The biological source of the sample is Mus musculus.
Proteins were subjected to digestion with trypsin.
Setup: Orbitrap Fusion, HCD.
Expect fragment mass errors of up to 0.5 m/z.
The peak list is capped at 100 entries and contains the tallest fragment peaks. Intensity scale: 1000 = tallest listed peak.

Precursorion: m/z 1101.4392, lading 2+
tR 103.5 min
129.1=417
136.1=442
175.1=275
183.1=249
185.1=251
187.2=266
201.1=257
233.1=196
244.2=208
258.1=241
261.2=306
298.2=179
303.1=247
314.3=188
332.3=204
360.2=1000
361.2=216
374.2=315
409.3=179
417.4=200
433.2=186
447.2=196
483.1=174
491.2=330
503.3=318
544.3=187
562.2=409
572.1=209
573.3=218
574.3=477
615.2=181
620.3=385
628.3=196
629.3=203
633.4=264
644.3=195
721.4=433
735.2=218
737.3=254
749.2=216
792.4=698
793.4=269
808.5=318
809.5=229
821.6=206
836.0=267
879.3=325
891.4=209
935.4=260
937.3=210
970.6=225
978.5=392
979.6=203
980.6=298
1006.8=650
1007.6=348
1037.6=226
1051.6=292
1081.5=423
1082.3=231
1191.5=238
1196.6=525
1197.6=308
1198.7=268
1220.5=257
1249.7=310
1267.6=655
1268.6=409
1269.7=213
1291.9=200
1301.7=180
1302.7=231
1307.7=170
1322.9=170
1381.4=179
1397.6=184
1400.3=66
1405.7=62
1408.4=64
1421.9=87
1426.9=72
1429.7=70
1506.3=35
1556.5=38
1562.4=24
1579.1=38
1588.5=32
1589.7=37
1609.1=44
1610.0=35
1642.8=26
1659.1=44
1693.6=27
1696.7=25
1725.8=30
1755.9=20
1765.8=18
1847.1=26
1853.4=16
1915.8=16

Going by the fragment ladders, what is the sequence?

Precursor m/z 1101.4392, charge 2+, neutral mass 2200.864 Da.

From the C-terminus, the y series, with water plus one proton (19.018) as its origin:
y1 175.1: +156.1 = R
y3 374.2: +199.1 = tentatively A + K/Q, order unknown
y4 503.3: +129.1 = E
y5 574.3: +71.0 = A
y6 721.4: +147.1 = F
y7 792.4: +71.0 = A
y8 891.4: +99.0 = V
y9 978.5: +87.1 = S
y10 1081.5: +103.0 = C
y11 1196.6: +115.1 = D
y12 1267.6: +71.0 = A
Beyond the last y ion, up to the whole peptide (MH+): 934.3 = a gap, left open

The b ions, taken from the N-terminus, build up from a proton (1.007):
b 303.1: +302.1 = a gap, left open
b 360.2: +57.1 = G
b 491.2: +131.0 = M
b 620.3: +129.1 = E
b 735.2: +114.9 = D
b 935.4: +200.2 = tentatively A + E, or C + P, or L/I + S, or T + V, order unknown

Combined: <gap 302.1>GMED<gap 200.2>ADCSVAFAE<gap 199.1>R. These steps give only the mass of each gap.

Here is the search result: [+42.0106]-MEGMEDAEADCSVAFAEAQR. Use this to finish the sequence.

- [+42.0106]-ME: calculated 302.094, observed 302.1
- AE: calculated 200.080, observed 200.2
- AQ: calculated 199.096, observed 199.1
Whole peptide: calculated 2200.871 Da, measured 2200.864.

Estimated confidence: 99%
Fragment annotation: 175.1: y1+, 374.2: y3+, 503.3: y4+, 574.3: y5+, 721.4: y6+, 792.4: y7+, 891.4: y8+, 978.5: y9+, 1081.5: y10+, 1196.6: y11+, 1267.6: y12+, 303.1: b2+, 360.2: b3+, 491.2: b4+, 620.3: b5+, 735.2: b6+, 935.4: b8+, 332.3: a3+, 361.2: b3+ isotope, 793.4: y7+ isotope, 979.6: y9+ isotope, 1082.3: y10+ isotope, 1197.6: y11+ isotope, 1268.6: y12+ isotope